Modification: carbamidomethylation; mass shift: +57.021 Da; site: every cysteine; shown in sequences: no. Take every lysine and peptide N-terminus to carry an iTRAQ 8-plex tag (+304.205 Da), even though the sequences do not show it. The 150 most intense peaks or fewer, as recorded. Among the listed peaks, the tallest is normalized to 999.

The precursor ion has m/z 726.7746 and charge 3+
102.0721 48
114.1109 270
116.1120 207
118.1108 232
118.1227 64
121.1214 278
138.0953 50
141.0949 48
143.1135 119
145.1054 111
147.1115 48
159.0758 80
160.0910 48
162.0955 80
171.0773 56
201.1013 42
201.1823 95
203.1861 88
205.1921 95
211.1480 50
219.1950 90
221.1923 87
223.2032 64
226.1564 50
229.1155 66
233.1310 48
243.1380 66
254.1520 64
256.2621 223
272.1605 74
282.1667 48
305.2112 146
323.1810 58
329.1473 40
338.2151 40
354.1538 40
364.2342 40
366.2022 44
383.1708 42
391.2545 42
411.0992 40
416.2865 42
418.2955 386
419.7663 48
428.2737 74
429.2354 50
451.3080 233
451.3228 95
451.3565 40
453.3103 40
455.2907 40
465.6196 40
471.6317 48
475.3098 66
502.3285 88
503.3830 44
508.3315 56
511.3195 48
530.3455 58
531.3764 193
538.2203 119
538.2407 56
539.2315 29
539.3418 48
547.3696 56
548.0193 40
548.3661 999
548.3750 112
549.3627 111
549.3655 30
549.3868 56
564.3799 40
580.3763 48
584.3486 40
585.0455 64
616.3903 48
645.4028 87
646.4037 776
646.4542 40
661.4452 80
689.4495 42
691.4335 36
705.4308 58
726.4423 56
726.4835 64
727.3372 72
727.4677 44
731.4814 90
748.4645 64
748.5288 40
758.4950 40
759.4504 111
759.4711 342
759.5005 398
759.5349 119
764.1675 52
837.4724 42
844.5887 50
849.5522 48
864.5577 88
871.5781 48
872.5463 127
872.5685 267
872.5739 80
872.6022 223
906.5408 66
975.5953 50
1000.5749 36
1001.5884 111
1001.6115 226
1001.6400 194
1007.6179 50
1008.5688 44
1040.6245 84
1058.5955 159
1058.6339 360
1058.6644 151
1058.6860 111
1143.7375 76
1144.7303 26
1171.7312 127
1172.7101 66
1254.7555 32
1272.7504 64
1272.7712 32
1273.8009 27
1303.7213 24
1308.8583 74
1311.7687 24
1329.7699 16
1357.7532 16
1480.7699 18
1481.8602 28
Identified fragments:
- b3, 646.4037
- b4, 759.5005
- b1, 418.2955
- b7, 1058.6339
- reporter ion, 121.1214
- reporter ion, 114.1109
- reporter ion, 118.1108
- b6, 1001.6115
- reporter ion, 116.1120
- b2, 531.3764
- intact tag, 305.2112
- b8, 1171.7312
- y2, 548.3750
- y1, 451.3228
- b7-H2O, 1040.6245
- y3, 661.4452
- b5, 872.5739
- int GLT, 272.1605
- y6, 906.5408
- reporter ion, 118.1227
- b9, 1272.7504
- y7, 1007.6179
- a2, 503.3830
- b9-H2O, 1254.7555
- b10-H2O, 1311.7687
- b10, 1329.7699
Peptide: LLDLLEGLTGTSLPK
Chance of being right: 99%
Runners-up: nothing close
PTMs: only the fixed ones | Calculated monoisotopic mass: 2177.3132 Da | Error: -5.2 ppm | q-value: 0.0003 | Protein match: Utrophin (UTRN, A0ABI7X2K6) | Neutral mass: 2177.302 Da | Order taken from the database: T11-S12

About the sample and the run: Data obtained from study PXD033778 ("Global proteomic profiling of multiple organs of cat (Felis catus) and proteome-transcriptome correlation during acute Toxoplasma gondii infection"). Taxon: Felis catus. Recorded for this sample: time: 7 days post-infection. Proteolysis: trypsin. Data acquired on TripleTOF 5600.